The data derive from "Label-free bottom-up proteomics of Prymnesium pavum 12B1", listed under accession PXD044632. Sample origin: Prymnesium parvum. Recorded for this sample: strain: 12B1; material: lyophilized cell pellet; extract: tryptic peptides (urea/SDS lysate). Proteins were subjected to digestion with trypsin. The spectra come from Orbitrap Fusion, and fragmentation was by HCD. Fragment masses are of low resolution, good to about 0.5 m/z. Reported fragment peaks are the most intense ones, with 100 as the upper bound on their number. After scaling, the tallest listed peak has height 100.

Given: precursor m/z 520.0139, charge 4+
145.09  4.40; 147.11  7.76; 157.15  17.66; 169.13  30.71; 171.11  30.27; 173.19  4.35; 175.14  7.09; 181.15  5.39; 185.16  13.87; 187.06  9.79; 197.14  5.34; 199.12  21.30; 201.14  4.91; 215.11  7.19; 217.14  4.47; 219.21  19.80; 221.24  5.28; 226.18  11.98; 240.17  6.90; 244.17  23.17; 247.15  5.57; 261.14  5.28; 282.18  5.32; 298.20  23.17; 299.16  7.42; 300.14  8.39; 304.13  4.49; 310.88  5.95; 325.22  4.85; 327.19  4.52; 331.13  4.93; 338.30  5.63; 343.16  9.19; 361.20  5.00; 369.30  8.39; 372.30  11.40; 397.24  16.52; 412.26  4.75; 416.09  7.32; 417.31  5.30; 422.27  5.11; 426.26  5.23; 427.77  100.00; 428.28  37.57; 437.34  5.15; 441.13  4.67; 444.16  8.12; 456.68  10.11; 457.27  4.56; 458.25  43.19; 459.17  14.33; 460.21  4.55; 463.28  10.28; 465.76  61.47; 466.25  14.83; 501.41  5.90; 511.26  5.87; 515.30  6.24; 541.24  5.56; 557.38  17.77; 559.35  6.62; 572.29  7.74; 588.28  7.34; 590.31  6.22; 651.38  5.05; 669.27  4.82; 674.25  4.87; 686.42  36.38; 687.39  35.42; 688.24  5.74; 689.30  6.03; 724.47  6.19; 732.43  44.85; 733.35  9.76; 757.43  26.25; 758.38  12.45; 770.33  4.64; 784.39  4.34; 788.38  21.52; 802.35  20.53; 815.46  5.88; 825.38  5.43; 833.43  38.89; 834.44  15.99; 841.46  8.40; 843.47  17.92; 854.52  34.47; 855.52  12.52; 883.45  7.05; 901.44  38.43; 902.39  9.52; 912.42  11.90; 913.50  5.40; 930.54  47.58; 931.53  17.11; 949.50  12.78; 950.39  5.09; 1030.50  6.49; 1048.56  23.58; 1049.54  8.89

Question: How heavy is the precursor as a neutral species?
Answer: Evaluating 4 × (m/z − 1.00728) gives 2076.026 Da.

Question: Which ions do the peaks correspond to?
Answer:
147.11 y1
187.06 a2 or y3++
197.14 b2-H2O
215.11 b2
226.18 y2-H2O
244.17 y2
372.30 y3
458.25 b4
459.17 b4 13C
465.76 y9++
501.41 y4
515.30 y10++
559.35 b5
588.28 y5
674.25 b6
732.43 y7
733.35 y7 13C
770.33 b8-H2O
788.38 b8
815.46 y8-H2O
833.43 y8
834.44 y8 13C
883.45 b9-H2O
901.44 b9
902.39 b9 13C
912.42 y9-H2O
930.54 y9
931.53 y9 13C
1030.50 b10-H2O
1048.56 b10
1049.54 b10 13C

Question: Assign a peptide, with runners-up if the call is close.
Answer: VDDKTDGGLFVPTGSSEKPK - high